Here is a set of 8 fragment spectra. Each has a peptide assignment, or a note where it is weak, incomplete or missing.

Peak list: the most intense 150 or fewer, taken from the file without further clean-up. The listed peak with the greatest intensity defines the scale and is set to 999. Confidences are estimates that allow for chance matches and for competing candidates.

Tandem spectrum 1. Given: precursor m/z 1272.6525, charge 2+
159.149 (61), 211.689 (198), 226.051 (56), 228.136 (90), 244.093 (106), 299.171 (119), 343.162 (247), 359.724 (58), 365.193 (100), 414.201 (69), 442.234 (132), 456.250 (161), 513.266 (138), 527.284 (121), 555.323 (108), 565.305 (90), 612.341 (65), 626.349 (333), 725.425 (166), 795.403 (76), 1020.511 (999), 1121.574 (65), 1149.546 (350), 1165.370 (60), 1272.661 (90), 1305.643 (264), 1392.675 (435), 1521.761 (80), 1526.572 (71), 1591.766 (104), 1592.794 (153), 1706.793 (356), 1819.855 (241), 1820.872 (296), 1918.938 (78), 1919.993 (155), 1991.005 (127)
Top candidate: VLDGAVAVLDAQSGVEPQTETVW(kyn)R [strong, 85%]
Ion assignments: 1020.51 y8, 1392.68 y12, 1706.79 y15, 1149.55 y9, 626.35 b7, 1820.87 y16 isotope, 1305.64 y11, 343.16 int. DGAV, 1819.86 y16, 725.43 b8, 456.25 b5, 299.17 int. GAVA, 555.32 b6, 244.09 int. DGA, 1591.77 y14, 365.19 y2, 565.31 y4, 228.14 int. GAV, 1918.94 y17, 795.40 y6

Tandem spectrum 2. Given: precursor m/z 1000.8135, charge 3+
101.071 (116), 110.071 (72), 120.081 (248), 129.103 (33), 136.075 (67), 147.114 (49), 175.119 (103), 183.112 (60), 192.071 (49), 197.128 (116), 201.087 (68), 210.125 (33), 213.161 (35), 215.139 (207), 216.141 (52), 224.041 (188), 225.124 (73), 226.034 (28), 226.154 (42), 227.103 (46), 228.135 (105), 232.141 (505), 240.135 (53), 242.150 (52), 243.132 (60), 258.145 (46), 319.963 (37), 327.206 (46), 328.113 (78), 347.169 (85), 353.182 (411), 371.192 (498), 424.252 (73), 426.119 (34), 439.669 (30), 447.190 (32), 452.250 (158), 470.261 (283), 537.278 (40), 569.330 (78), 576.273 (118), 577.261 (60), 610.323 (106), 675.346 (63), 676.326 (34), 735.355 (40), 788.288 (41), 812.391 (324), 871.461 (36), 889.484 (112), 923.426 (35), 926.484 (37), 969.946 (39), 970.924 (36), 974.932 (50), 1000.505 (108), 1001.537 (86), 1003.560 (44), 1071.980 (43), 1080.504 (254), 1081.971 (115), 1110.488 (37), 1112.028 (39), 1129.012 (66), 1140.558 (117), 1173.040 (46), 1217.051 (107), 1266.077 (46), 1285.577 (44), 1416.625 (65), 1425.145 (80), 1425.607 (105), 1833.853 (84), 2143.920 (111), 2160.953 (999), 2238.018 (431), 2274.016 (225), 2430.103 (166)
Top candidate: EIQVVSAIPDDFTDN(deam)SQGSAIHVTQDGR [weak, 45%]; else EIQVVSAIPDDFTDNSQ(deam)GSAIHVTQDGR [very weak, 15%]
Ion assignments, assuming the first: 2160.95 y20, 232.14 y2, 371.19 b3, 353.18 b3-H2O, 812.39 y7, 470.26 b4, 120.08 imm(F), 2274.02 y21, 215.14 a2, 452.25 b4-H2O, 576.27 y5, 1140.56 y11, 101.07 imm(Q), 2143.92 y20-NH3, 228.14 int. QV, 175.12 y1, 347.17 y3, 1833.85 y17, 328.11 int. PDD, 569.33 b5, 225.12 b2-H2O, 110.07 imm(H), 1129.01 y21-NH3^2, 675.35 y6, 243.13 b2, 240.14 int. VSA-H2O, 242.15 int. IQ, 216.14 a2 isotope, 974.93 y18^2, 1266.08 y24^2, 258.15 int. VSA, 327.21 int. QVV, 1173.04 y22^2, 1071.98 y20-H2O^2

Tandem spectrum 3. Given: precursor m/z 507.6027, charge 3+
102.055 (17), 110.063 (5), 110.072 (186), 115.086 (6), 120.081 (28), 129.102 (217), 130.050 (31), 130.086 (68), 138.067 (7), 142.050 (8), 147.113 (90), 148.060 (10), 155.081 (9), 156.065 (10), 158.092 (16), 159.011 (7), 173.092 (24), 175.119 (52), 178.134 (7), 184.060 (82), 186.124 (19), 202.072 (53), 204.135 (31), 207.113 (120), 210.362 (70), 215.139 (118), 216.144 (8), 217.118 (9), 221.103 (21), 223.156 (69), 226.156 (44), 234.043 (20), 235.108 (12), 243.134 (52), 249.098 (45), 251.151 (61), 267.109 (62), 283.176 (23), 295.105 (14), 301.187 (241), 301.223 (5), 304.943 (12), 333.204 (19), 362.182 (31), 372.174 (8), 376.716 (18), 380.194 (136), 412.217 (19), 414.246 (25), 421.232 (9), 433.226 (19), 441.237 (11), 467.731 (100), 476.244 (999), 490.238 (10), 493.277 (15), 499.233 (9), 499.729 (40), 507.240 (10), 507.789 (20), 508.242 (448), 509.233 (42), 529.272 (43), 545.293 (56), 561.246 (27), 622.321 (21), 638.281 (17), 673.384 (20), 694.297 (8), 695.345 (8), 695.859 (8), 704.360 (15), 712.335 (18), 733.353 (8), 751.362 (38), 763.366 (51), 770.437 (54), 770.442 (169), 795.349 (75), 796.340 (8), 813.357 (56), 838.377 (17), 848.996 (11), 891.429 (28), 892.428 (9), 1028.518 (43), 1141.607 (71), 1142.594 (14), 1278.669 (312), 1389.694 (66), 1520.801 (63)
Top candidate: IEHIEEPKTE(me)PGK [moderate, 80%]
Ion assignments: 1278.67 y11, 301.19 y3, 129.10 y1-H2O, 110.07 imm(H), 770.44 y7, 380.19 b3, 215.14 a2, 147.11 y1, 1141.61 y10, 130.09 y1-NH3, 1389.69 y12-H2O, 1520.80 precursor, 545.29 y5, 243.13 b2, 1028.52 y9, 509.23 int. EHIE, 751.36 b6, 362.18 b3-H2O, 204.14 y2, 283.18 y3-H2O, 622.32 b5, 673.38 y6, 186.12 y2-H2O, 376.72 y7-H2O^2, 102.06 imm(E), 493.28 b4, 704.36 y12^2, 441.24 y8-H2O^2, 216.14 a2 isotope, 733.35 b6-H2O, 372.17 int. IEE

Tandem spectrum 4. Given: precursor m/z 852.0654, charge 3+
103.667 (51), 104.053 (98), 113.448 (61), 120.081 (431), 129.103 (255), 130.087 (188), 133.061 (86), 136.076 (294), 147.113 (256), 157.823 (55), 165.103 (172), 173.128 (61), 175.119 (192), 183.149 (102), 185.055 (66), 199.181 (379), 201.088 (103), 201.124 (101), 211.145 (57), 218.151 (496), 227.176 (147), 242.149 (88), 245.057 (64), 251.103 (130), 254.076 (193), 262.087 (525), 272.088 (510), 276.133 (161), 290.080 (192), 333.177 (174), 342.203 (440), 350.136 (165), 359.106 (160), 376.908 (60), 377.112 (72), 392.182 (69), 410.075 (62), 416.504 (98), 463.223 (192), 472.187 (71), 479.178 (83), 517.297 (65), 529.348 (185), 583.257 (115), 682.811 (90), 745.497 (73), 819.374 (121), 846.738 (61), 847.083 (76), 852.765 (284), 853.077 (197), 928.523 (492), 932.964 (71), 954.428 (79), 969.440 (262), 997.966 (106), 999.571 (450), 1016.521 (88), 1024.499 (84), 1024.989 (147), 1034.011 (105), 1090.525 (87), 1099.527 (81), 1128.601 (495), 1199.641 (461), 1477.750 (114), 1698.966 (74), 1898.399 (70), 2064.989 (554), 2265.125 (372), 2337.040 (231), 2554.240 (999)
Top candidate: DC(pam)SIAEINPLVVTGDGNVMALDAK, carrying a calcium ion in place of two protons (+37.947 Da) at an undetermined site [weak, 40%]
Ion assignments: 2064.99 y20, 262.09 a2, 218.15 y2, 2265.13 y22, 147.11 y1, 129.10 y1-H2O, 2337.04 b22, 290.08 b2, 130.09 y1-NH3, 333.18 y3, 359.11 b3-H2O, 201.12 y2-NH3, 104.05 imm(M), 1090.53 y11, 1024.50 y20-NH3^2, 377.11 b3, 472.19 b4-H2O, 517.30 y5

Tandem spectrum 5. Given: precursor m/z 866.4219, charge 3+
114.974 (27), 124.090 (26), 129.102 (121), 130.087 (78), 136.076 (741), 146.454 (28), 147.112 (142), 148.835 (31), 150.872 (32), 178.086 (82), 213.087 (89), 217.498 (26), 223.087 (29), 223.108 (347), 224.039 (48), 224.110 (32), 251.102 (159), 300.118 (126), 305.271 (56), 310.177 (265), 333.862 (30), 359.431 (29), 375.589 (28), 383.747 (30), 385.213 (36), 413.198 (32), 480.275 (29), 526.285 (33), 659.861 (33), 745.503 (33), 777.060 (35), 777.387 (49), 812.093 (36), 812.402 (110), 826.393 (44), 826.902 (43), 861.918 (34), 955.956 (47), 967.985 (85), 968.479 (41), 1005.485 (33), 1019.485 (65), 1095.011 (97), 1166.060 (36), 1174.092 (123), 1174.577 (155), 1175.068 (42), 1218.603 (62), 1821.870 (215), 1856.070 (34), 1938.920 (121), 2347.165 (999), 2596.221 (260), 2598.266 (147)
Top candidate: YSPDSIIVVLTNPVDAMTYAVYK and a calcium ion in place of two protons (+37.947 Da), position not fixed by the fragments [weak, 40%]
Ion assignments: 2347.17 y21, 136.08 imm(Y), 223.11 a2, 310.18 y2, 1821.87 y16, 251.10 b2, 147.11 y1, 300.12 int. SPD, 1174.09 y21^2, 129.10 y1-H2O, 213.09 int. PD, 967.99 y17^2, 130.09 y1-NH3, 968.48 y17^2 isotope, 861.92 y15^2, 526.29 int. PDSII, 224.11 a2 isotope, 480.28 y4

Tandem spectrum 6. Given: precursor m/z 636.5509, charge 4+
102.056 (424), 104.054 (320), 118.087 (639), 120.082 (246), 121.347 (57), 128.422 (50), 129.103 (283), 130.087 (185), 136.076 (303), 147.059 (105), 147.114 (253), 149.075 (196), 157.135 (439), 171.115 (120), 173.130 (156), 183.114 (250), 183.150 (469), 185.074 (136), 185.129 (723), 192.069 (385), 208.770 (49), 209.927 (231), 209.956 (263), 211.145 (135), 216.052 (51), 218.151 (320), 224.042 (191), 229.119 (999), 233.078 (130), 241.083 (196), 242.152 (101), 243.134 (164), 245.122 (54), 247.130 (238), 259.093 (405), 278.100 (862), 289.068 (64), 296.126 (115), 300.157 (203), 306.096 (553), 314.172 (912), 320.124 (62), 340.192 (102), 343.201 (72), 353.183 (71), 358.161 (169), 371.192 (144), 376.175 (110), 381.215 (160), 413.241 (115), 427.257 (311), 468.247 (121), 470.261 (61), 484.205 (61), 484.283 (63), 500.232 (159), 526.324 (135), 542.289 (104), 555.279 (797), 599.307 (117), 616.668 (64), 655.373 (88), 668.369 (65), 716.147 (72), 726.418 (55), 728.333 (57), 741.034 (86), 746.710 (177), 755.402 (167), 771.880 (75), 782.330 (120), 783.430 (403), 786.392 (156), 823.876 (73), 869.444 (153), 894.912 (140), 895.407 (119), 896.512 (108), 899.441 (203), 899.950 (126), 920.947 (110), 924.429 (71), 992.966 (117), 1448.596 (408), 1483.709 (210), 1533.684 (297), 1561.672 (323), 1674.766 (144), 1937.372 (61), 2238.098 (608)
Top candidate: MC(pam)PIETPEGPNIGLINSLSSYAK plus a calcium ion in place of two protons (+37.947 Da), site not determined [weak, 40%]
Ion assignments: 278.10 a2, 555.28 y5, 2238.10 y21, 306.10 b2, 102.06 imm(E), 1448.60 b13, 1561.67 b14, 104.05 imm(M), 218.15 y2, 136.08 imm(Y), 1533.68 a14, 129.10 y1-H2O, 147.11 y1, 899.44 y17^2, 130.09 y1-NH3, 755.40 y7, 381.22 y3, 869.44 y8, 1674.77 b15, 899.95 y17^2 isotope, 468.25 y4, 668.37 y6

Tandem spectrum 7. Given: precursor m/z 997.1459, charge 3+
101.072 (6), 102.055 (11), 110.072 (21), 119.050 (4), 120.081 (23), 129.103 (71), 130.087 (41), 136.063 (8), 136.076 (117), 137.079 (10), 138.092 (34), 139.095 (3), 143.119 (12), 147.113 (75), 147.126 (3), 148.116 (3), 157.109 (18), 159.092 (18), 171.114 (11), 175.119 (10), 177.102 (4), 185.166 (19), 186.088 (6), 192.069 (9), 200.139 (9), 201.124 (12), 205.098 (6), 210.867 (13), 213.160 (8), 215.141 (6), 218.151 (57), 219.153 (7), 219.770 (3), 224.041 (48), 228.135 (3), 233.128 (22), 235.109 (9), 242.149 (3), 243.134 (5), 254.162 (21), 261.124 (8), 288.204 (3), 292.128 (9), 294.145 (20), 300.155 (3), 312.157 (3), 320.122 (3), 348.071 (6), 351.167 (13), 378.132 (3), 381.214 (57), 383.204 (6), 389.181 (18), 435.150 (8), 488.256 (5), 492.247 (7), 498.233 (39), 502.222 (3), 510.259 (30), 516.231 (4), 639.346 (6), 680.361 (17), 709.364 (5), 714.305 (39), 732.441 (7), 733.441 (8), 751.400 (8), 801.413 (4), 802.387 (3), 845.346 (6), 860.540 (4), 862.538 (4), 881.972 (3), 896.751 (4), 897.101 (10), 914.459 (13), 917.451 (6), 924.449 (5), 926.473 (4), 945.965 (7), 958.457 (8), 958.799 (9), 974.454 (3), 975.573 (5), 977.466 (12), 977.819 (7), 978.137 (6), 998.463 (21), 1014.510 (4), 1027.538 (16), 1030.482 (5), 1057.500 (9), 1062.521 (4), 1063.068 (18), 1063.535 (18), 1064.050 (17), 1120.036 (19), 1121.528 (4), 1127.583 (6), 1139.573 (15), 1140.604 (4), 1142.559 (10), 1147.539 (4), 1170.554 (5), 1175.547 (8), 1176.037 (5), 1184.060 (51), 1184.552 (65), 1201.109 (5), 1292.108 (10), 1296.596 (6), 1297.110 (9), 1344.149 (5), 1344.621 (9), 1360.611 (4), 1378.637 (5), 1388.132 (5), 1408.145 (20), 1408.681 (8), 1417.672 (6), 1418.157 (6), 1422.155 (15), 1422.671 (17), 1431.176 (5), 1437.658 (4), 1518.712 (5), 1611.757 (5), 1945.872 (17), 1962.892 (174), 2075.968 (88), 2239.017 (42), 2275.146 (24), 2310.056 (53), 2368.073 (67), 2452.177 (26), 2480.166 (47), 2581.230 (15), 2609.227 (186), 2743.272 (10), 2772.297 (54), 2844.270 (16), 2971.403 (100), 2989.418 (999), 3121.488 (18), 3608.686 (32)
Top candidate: RPEDTDMVIFRE(me)NTEDIYAGIEYAK [very weak, 25%]; else RPEDTDMVIFRENTE(me)DIYAGIEYAK [very weak, 25%]; else RPEDTDMVIFR(me)ENTEDIYAGIEYAK [very weak, 25%]; else RPEDTDMVIFRENTED(me)IYAGIEYAK [very weak, 5%]
Ion assignments, assuming the first: 2989.42 precursor, 2609.23 b22, 1962.89 b16, 136.08 imm(Y), 2075.97 b17, 147.11 y1, 129.10 y1-H2O, 1184.55 b20^2 isotope, 218.15 y2, 381.21 y3, 2772.30 b23, 2310.06 b19, 1184.06 b20^2, 2480.17 b21, 2239.02 b18, 130.09 y1-NH3, 498.23 b4, 714.31 b6, 510.26 y4, 2452.18 a21, 120.08 imm(F), 254.16 b2, 1408.15 y24-H2O^2, 1120.04 b18^2, 185.17 int. VI-CO, 680.36 y6, 1064.05 y18-H2O^2, 1945.87 b16-NH3, 1027.54 y9, 2581.23 a22, 1422.16 b24^2, 914.46 y8, 143.12 int. GI-CO, 201.12 y2-NH3, 102.06 imm(E), 171.11 int. GI, 1142.56 y10, 137.08 imm(Y) isotope, 235.11 int. YA, 200.14 y2-H2O, 292.13 int. YAG, 1057.50 b9, 751.40 y7, 1175.55 b20-NH3^2, 213.16 int. VI, 1408.68 y24-NH3^2, 958.46 y16-NH3^2, 219.15 y2 isotope, 492.25 y4-H2O, 845.35 b7, 383.20 b3, 215.14 int. IE-CO, 1296.60 b22-NH3^2, 924.45 b15^2, 1611.76 y14-H2O, 243.13 int. IE, 1014.51 y17-H2O^2, 242.15 int. AGI, 300.16 int. GIE, 148.12 y1 isotope

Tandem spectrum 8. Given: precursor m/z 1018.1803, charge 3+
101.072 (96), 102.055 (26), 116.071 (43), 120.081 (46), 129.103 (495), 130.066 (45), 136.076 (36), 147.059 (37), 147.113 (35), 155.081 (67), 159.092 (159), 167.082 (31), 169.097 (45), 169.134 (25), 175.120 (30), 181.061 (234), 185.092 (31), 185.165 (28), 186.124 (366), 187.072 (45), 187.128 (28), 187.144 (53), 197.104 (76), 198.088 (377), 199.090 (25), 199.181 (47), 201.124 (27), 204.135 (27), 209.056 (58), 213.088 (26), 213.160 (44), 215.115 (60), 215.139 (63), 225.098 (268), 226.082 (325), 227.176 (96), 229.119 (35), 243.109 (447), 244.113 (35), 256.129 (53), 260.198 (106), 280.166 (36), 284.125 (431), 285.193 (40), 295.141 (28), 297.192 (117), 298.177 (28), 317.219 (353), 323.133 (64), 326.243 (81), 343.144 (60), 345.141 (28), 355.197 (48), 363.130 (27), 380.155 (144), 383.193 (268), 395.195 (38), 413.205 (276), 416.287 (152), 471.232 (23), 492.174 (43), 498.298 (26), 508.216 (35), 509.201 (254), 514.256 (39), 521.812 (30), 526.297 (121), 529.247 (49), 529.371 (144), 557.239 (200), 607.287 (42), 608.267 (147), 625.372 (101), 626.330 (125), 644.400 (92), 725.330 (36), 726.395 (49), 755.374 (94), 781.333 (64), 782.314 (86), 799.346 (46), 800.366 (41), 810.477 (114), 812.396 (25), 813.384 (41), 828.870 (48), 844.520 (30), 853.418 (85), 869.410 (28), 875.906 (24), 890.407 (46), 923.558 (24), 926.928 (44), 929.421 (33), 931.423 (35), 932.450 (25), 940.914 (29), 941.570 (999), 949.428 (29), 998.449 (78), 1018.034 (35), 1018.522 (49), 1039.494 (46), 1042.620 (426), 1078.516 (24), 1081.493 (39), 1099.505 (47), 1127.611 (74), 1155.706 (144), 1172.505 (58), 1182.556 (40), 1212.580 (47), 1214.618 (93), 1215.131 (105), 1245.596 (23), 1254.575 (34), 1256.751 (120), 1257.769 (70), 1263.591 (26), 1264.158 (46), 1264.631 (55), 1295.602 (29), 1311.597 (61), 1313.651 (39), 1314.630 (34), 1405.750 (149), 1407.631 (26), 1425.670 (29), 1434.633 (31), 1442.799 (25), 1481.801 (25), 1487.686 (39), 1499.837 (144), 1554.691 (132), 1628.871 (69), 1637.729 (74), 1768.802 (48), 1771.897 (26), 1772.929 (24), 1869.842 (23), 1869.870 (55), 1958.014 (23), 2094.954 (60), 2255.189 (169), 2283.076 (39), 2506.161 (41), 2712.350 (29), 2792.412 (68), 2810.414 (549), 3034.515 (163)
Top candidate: QNPGEVC[+71.0371]PAKWE[+14.0157]EGGETLTPSLDLVGKI [very weak, 25%]; else QNPGEVC[+71.0371]PAKWEE[+14.0157]GGETLTPSLDLVGKI [very weak, 5%]
Ion assignments, assuming the first: 941.57 y9, 2810.41 y26, 243.11 b2, 284.13 int. PGE, 1042.62 y10, 186.12 int. GK, 317.22 y3, 226.08 b2-NH3, 413.21 int. PSLD, 383.19 int. PGEV, 225.10 b2-H2O, 509.20 b5-NH3, 557.24 int. PGEVC[+71.0371], 159.09 imm(W), 416.29 y4, 608.27 b6-NH3, 1155.71 y11, 380.16 b4-NH3, 529.37 y5, 1499.84 y15, 626.33 int. PAKWE[+14.0157], 1256.75 y12, 297.19 int. PAK, 260.20 y2, 101.07 a1, 755.37 int. PAKWE[+14.0157]E, 1214.62 y22^2, 644.40 y6, 782.31 b7-NH3, 1127.61 y21^2, 1628.87 y16, 2792.41 y26-H2O, 155.08 int. PG, 323.13 b3-NH3, 781.33 b7-H2O, 215.14 int. TL, 2094.95 b19-NH3, 343.14 int. C[+71.0371]PA, 215.12 a2, 187.14 int. TL-CO, 1264.16 y23^2, 799.35 b7, 169.10 int. PA, 187.07 int. GE, 213.16 int. LV, 607.29 b6-H2O, 2506.16 b23-H2O, 285.19 int. VGK, 280.17 int. PSL-H2O, 229.12 int. EV, 508.22 b5-H2O, 244.11 b2 isotope, 185.09 int. PS, 167.08 int. PS-H2O, 521.81 y10^2, 844.52 y8, 949.43 b17^2, 940.91 b17-NH3^2, 298.18 int. PSL, 345.14 int. GGET, 185.17 int. LV-CO, 187.13 int. GK isotope, 201.12 int. SL, 102.06 imm(E), 1407.63 b12-NH3, 1263.59 b11-H2O, 1481.80 y15-H2O, 1442.80 y14, 923.56 y9-H2O, 1078.52 b10-NH3, 1958.01 y18

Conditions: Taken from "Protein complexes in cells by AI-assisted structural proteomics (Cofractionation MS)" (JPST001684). Taxon: Bacillus subtilis subsp. subtilis str. 168. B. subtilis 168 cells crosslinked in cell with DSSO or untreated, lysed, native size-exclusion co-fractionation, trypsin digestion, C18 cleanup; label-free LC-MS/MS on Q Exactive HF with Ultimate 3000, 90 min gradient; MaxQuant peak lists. Digestion protease: trypsin.